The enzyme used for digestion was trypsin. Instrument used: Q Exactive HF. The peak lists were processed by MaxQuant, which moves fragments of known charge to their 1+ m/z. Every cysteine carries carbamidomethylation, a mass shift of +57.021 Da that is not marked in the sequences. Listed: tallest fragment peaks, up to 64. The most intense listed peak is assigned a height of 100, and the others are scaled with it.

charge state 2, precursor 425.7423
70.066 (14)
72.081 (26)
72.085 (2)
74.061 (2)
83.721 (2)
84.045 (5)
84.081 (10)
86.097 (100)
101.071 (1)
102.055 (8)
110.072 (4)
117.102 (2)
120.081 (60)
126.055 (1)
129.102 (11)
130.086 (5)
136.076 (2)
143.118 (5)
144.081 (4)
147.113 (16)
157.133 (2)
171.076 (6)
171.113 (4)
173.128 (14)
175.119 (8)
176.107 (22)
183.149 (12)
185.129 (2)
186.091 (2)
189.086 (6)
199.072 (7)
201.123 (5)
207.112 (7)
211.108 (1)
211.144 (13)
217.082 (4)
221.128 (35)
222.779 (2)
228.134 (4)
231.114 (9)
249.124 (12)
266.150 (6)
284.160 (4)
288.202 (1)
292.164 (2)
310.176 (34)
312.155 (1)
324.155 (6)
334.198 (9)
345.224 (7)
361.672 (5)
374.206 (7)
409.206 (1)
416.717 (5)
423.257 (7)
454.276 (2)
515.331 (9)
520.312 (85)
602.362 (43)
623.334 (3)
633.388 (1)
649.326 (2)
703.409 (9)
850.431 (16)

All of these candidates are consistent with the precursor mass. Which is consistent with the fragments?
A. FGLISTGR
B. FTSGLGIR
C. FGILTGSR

Result: B, FTSGLGIR.

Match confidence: fairly high, 95%
Identified fragments: {"175.119": "y1", "288.202": "y2", "345.224": "y3", "515.331": "y5", "602.362": "y6", "703.409": "y7", "249.124": "b2", "231.114": "b2-H2O", "221.128": "a2", "143.118": "int. GL-CO", "171.076": "int. TS-H2O", "171.113": "int. GL", "189.086": "int. TS", "228.134": "int. GLG", "74.061": "immonium T", "86.097": "immonium L/I", "120.081": "immonium F"}